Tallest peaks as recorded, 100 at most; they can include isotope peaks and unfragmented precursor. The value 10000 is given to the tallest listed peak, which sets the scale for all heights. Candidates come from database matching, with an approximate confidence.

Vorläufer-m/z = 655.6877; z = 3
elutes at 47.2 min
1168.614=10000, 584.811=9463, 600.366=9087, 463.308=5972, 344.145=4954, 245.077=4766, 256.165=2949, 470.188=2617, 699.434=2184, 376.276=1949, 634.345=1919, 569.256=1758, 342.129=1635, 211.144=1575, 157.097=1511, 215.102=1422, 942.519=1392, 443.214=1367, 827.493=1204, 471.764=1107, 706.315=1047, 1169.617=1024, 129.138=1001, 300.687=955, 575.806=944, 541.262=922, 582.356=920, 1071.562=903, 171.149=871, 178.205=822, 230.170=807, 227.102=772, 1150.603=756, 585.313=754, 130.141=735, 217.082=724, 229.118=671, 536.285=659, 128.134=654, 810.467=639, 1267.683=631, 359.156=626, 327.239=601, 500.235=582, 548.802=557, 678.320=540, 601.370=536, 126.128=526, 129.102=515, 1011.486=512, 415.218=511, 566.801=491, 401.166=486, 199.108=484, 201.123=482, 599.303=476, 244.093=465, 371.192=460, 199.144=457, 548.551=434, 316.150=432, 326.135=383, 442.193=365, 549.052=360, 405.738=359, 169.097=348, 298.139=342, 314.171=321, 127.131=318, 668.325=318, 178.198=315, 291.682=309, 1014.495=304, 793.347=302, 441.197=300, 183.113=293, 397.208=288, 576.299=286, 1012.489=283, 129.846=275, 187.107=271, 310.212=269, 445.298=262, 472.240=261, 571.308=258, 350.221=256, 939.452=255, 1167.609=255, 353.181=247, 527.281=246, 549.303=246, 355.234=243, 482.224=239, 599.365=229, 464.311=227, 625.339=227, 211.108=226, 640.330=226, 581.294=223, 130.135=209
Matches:
* VGVVDEVVPEDQVHSK[+229.1629]	confident
Modified residues: a TMT 6/10/11-plex tag on K16
Molecular formula: C83[13C]4H142N21[15N]O29
Monoisotopic mass: 1964.0418 Da
Precursor mass error: -0.2 ppm
Explained intensity: 86%
Bond coverage: 13 of 15
Source protein: Enoyl-CoA delta isomerase 1, mitochondrial (Eci1, P42125)
Protein positions: 207-222
Protein's organism: Mus musculus
Precursor neutral mass: 1964.041 Da
Fragment matches:
| m/z | ion |
|---|---|
| 1168.614 | y8 |
| 584.811 | y8^2 |
| 600.366 | y3 |
| 463.308 | y2 |
| 344.145 | internal VDE |
| 245.077 | internal DE |
| 256.165 | b3 |
| 470.188 | internal PEDQ |
| 699.434 | y4 |
| 376.276 | y1 |
| 634.345 | y9^2 |
| 569.256 | internal PEDQV |
| 342.129 | internal PED |
| 157.097 | b2 |
| 215.102 | internal VD |
| 942.519 | y6 |
| 443.214 | internal VVDE |
| 827.493 | y5 |
| 471.764 | y6^2 |
| 706.315 | internal PEDQVH |
| 1169.617 | y8 13C |
| 129.138 | tag reporter |
| 300.687 | y3^2 |
| 575.806 | y8-18^2 |
| 582.356 | y3-18 |
| 1071.562 | y7 |
| 171.149 | internal VV-28 |
| 230.170 | intact tag |
| 227.102 | internal PE |
| 1150.603 | y8-18 |
| 585.313 | y8^2 13C |
| 130.141 | tag reporter |
| 217.082 | internal DE-28 |
| 229.118 | internal EV |
| 536.285 | y7^2 |
| 128.134 | tag reporter |
| 810.467 | y5-17 |
| 1267.683 | y9 |
| 327.239 | a4 |
| 601.370 | y3 13C |
| 126.128 | tag reporter |
| 199.108 | internal PE-28 |
| 201.123 | internal EV-28 |
| 599.303 | b6 |
| 244.093 | internal DQ |
| 371.192 | internal GVVD |
| 199.144 | internal VV |
| 326.135 | internal VDE-18 |
| 405.738 | y5-17^2 |
| 314.171 | internal VVD |
| 127.131 | tag reporter |
| 291.682 | y3-18^2 |
| 441.197 | internal VPED |
| 576.299 | y8-17^2 |
| 187.107 | internal VD-28 |
| 445.298 | y2-18 |
| 571.308 | a6 |
| 350.221 | y4^2 |
| 527.281 | y7-18^2 |
| 355.234 | b4 |
| 464.311 | y2 13C |
| 625.339 | y9-18^2 |
| 211.108 | internal EV-18 |
| 581.294 | b6-18 |
| 130.135 | tag reporter |

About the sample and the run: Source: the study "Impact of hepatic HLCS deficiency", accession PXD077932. This one is from Mus musculus. Sample details: run type: fraction series; material: liver; genotype: Hlcs floxed; time: 24 h fasted; tmt mix: eGFP-injected control and iCre-injected Hlcs liver knockout; fraction: 4. Digestion of the proteins employed trypsin. MS instrument: Orbitrap Fusion Lumos | fragmentation: HCD.